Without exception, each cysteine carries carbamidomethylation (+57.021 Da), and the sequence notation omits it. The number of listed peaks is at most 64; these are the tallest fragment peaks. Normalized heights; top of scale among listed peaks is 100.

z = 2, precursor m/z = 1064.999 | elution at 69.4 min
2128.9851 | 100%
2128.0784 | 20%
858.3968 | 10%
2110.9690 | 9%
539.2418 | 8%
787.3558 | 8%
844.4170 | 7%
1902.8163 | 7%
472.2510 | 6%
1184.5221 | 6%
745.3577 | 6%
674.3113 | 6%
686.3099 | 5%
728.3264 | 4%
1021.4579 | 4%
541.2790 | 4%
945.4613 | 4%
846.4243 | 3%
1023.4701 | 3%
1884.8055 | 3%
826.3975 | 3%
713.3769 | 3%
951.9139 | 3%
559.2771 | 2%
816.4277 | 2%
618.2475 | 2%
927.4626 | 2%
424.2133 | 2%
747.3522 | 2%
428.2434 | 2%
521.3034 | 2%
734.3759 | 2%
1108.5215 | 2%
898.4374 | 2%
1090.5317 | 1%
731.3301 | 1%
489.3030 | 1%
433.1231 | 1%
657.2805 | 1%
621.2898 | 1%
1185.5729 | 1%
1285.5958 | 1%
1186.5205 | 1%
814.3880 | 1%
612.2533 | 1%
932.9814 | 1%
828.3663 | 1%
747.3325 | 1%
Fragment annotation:
- prec, 2128.9851
- y7, 858.3968
- y4, 539.2418
- y6, 787.3558
- b8, 844.4170
- y16, 1902.8163
- b4, 472.2510
- y9, 1184.5221
- b7, 745.3577
- b6, 674.3113
- y5, 686.3099
- b7-17, 728.3264
- y8, 1021.4579
- b5-18, 541.2790
- b9, 945.4613
- y16-18, 1884.8055
- b8-18, 826.3975
- y16(2+), 951.9139
- b5, 559.2771
- a8, 816.4277
- b9-18, 927.4626
- y3, 424.2133
- b10, 1108.5215
- b10-18, 1090.5317
- b6-17, 657.2805
- y10, 1285.5958
Best candidate: LLMNSDAVTYYATFDNYK
Match probability: 99%
Molecular formula: C97H141N21O31S
Theoretical neutral mass: 2127.9823 Da
Backbone bonds with an ion: 13 of 17
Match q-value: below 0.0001
Measured neutral mass: 2127.983 Da
Stretches of unproven order: M3-N4, N16-K18

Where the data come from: The enzyme used for digestion was trypsin.